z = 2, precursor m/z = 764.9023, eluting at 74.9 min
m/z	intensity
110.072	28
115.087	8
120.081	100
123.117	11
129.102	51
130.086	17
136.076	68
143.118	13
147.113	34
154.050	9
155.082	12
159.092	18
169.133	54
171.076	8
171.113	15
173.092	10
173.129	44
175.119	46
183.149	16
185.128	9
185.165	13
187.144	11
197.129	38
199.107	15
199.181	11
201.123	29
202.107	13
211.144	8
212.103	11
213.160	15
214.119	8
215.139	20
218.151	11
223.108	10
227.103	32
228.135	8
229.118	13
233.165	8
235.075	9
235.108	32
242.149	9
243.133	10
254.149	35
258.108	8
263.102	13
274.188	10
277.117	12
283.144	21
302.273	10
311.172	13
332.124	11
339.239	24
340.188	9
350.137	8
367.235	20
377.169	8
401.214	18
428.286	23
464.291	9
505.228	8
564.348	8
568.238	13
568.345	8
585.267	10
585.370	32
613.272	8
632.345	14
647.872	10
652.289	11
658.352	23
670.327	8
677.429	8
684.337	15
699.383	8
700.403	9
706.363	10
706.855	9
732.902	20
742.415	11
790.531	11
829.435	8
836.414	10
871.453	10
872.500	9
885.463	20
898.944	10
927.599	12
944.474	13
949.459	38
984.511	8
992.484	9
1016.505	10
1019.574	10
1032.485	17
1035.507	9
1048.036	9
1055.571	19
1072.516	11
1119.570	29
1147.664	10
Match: GGVPVGIWMGM[+15.9949]PIAK [98%]
Mods: oxidation on M11 | Calculated monoisotopic mass: 1527.7942 Da | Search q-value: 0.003 | Protein: Small multi-drug export protein (Esi_0038_0035, D8LLW4) | Protein positions: 185-199 | Protein's organism: Ectocarpus siliculosus
What each peak is: y1-H2O (129.102), y1-NH3 (130.086), y1 (147.113), imm(W) (159.092), y2-NH3 (201.123), b3 (214.119), y2 (218.151), b4 (311.172), y4 (428.286), y6-CH4SO (568.345), y6 (632.345), y12²⁺ (658.352), y7-CH4SO (699.383), parent-CH4SO²⁺ (732.902), y8-CH4SO (885.463), y8 (949.459), y10-CH4SO (1055.571), y10 (1119.570)

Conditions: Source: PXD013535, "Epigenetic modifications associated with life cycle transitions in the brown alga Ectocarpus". The sample comes from Ectocarpus siliculosus. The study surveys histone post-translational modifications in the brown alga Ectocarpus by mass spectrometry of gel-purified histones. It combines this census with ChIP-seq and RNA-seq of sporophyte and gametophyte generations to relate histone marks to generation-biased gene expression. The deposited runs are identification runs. The sample: strain: Ec32; material: histones from isolated nuclei; extract: acid-extracted histones, SDS-PAGE gel band, protease digest. The digestion used trypsin. Instrument and fragmentation method: Q Exactive HF-X, HCD.